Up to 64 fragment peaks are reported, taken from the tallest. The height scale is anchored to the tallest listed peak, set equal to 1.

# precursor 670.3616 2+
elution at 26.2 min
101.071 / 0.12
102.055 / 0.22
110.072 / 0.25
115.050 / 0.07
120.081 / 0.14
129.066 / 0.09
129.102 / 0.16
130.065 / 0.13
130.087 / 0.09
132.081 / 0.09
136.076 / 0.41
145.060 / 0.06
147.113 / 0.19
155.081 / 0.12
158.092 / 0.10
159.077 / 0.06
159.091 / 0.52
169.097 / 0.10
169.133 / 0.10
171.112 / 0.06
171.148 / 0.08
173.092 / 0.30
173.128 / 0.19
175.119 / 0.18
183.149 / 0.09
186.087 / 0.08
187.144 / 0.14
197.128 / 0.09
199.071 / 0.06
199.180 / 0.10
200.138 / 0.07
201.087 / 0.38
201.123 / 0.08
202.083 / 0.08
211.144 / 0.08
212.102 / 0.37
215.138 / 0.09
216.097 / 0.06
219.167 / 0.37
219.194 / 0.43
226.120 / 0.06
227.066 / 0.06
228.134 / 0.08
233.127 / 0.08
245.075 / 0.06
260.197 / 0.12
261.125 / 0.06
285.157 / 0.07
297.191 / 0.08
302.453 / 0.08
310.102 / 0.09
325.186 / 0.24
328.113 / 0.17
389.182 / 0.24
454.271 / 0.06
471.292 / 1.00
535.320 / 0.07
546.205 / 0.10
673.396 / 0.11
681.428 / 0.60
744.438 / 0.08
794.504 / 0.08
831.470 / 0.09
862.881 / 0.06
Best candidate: AEEDTIPLPNIK, secure
Elemental formula: C59H98N14O21
Error: +4.1 ppm
Intensity explained: 34%
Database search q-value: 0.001
Organism: Plasmodium falciparum
Measured neutral mass: 1338.709 Da
Residues whose order the peaks leave open: A1-E2, E3-T5, P7-L8, P9-N10
Assignments: y1 +K 147.113, y2 +I 260.197, y4 +PN 471.292, y6 +PL 681.428, b2 +AE 201.087, b5 +EDT 546.205, y1-H2O 129.102, y1-NH3 130.087, a2 173.092, int. LPN 325.186, int. PLPNI 535.320, imm. E 102.055

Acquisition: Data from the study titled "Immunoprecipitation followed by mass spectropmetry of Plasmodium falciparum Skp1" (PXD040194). The sample was prepared from Plasmodium falciparum 3D7. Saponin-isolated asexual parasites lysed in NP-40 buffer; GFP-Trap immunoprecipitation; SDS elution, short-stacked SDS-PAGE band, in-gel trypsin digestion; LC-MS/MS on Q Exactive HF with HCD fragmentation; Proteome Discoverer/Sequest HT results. Enzyme used for proteolysis: trypsin. Which instrument and fragmentation? Q Exactive HF and HCD.